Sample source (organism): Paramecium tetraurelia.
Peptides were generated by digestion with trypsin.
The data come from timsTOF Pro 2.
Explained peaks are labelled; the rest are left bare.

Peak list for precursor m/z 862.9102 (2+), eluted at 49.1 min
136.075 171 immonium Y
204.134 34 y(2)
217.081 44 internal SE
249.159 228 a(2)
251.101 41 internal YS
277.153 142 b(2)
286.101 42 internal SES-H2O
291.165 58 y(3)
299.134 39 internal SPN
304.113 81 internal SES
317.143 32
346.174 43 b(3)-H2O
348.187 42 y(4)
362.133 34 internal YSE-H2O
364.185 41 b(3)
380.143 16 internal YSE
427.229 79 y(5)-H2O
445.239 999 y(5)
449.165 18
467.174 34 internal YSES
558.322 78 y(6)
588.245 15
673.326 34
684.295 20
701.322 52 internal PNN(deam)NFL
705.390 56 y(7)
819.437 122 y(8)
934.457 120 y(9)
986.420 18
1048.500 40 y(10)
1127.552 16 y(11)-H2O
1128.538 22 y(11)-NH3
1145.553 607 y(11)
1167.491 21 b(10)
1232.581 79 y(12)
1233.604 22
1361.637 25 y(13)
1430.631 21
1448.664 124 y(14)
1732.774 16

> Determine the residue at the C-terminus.
Lysine, written K.

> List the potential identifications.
{"IYSESPNN(deam)NFLPGSGK": "95%"}

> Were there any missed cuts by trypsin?
Zero.

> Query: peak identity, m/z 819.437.
The ion observed at m/z 819.437 is y(8). It represents the last 8 residues (NFLPGSGK), charge 1+.

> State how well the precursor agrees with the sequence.
Against the calculated m/z of 862.9099, the error is +0.3 ppm.

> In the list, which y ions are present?
y2, y3, y4, y5, y6, y7, y8, y9, y10, y11, y12, y13 and y14.